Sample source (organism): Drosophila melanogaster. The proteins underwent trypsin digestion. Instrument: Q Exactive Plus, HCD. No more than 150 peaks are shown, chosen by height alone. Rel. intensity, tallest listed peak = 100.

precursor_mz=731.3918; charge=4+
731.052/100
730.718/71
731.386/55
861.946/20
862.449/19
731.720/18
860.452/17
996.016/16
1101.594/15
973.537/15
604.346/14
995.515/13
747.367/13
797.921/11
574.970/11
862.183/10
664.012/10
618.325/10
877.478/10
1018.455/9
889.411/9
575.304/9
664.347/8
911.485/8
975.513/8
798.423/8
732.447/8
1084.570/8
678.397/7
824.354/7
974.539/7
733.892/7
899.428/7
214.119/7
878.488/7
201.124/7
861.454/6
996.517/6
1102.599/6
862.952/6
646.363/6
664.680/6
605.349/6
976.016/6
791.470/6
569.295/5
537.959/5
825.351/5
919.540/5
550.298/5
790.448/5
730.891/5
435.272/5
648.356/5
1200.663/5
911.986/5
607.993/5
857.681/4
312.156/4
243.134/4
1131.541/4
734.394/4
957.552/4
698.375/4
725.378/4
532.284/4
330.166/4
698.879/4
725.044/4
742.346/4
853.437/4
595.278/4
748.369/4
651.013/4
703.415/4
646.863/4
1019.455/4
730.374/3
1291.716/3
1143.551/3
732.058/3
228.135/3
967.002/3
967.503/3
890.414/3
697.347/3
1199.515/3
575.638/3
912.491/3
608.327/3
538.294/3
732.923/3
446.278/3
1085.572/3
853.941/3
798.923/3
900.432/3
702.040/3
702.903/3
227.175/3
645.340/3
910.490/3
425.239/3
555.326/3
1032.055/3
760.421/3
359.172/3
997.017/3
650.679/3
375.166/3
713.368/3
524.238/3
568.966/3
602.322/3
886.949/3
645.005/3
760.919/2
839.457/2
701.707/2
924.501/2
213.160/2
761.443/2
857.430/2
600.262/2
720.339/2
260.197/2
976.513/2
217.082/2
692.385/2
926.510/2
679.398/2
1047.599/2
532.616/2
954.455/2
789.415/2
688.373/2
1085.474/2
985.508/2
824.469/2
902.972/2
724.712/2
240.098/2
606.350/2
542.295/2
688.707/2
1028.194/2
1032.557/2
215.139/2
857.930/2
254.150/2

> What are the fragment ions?
861.946 b(15)²⁺, 862.449 b(15)²⁺ iso1, 860.452 y(7), 1101.594 y(9), 973.537 y(8), 747.367 y(6), 797.921 b(14)²⁺, 574.970 b(15)³⁺, 618.325 y(5), 575.304 b(15)³⁺ iso1, 911.485 b(16)²⁺, 975.513 b(17)²⁺, 798.423 b(14)²⁺ iso1, 1084.570 y(9)-NH3, 974.539 y(8) iso1, 733.892 b(13)²⁺, 861.454 y(7) iso1, 1102.599 y(9) iso1, 862.952 b(15)²⁺ iso2, 976.016 b(17)²⁺ iso1, 1200.663 y(10), 911.986 b(16)²⁺ iso1, 607.993 b(16)³⁺, 243.134 EI internal, 734.394 b(13)²⁺ iso1, 698.375 b(12)²⁺, 532.284 b(14)³⁺, 698.879 b(12)²⁺ iso1, 853.437 b(15)-NH3²⁺, 748.369 y(6) iso1, 651.013 b(17)³⁺ iso1, 228.135 QV internal, 967.002 b(17)-NH3²⁺, 967.503 b(17)-NH3²⁺ iso1, 575.638 b(15)³⁺ iso2, 912.491 b(16)²⁺ iso2, 608.327 b(16)³⁺ iso1, 446.278 y(3), 1085.572 y(9)-NH3 iso1, 853.941 b(15)-NH3²⁺ iso1, 798.923 b(14)²⁺ iso2, 227.175 b(2), 910.490 b(8), 555.326 b(5), 1032.055 b(18)²⁺, 650.679 b(17)³⁺, 839.457 b(7), 260.197 y(2), 976.513 b(17)²⁺ iso2, 692.385 b(6), 532.616 b(14)³⁺ iso1, 789.415 b(14)-NH3²⁺, 688.373 b(18)³⁺, 902.972 b(16)-NH3²⁺, 542.295 y(9)-H2O²⁺, 688.707 b(18)³⁺ iso1, 1032.557 b(18)²⁺ iso1, 215.139 EI-CO internal

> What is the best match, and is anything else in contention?
LIRGDHFAKDEIAQQVQLLEGDWLK
How sure: high, 99%
Likely interfering peptide: SLGGC(+125.05)KDLPFQQLKDFLR (3+, m/z 730.72): 201.124 b(2), 435.272 y(3), 550.298 y(4), 678.397 y(5), 899.428 b(8), 919.540 y(7), 1047.599 y(8), 1143.551 b(10), 1291.716 y(10)